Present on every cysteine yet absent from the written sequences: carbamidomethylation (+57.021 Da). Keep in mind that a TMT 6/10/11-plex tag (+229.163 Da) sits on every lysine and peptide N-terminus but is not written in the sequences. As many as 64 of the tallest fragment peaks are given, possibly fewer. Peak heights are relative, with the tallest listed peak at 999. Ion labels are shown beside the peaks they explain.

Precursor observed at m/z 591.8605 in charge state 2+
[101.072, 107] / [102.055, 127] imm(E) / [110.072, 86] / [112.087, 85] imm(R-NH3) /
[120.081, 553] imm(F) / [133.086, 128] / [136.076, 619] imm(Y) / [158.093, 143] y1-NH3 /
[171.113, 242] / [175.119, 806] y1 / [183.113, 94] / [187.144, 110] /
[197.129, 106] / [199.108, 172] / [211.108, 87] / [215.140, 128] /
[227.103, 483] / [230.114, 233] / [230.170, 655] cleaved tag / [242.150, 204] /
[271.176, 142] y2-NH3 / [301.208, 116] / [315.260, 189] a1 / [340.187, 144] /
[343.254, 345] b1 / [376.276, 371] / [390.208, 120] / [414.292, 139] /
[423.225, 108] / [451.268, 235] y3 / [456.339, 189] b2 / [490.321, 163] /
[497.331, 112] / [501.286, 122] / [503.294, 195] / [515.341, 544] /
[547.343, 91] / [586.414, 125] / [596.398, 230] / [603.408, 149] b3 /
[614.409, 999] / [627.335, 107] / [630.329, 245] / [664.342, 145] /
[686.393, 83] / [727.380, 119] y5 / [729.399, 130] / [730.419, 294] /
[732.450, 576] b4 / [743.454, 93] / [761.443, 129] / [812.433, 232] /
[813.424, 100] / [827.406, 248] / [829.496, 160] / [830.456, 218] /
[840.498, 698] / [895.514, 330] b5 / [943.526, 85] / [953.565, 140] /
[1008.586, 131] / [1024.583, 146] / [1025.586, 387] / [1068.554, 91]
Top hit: LLFEYLR
How sure: 0.99
Chemical formula: C55[13C]4H92N11[15N]O13
Error: +4.5 ppm
Explained intensity: 35%
Bonds covered: 6 of 6
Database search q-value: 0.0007
Precursor neutral mass: 1181.706 Da
Order not fixed by the main ion series: none
Probably co-isolated: GVDEVTIVNILTNR/3 at m/z 591.34, with y3 390.208, b3 501.286, y4 503.294, b4 630.329, b5 729.399, y6 730.419, y7 829.496, b7 943.526

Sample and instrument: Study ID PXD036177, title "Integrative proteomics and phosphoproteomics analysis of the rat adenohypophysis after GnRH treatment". The analysed material came from Rattus norvegicus. Conditions of this sample: material: adenohypophysis; multiplexed conditions: negative control and GnRH (gonadorelin) treated. The proteins had been digested by trypsin. Setup: Q Exactive HF, HCD.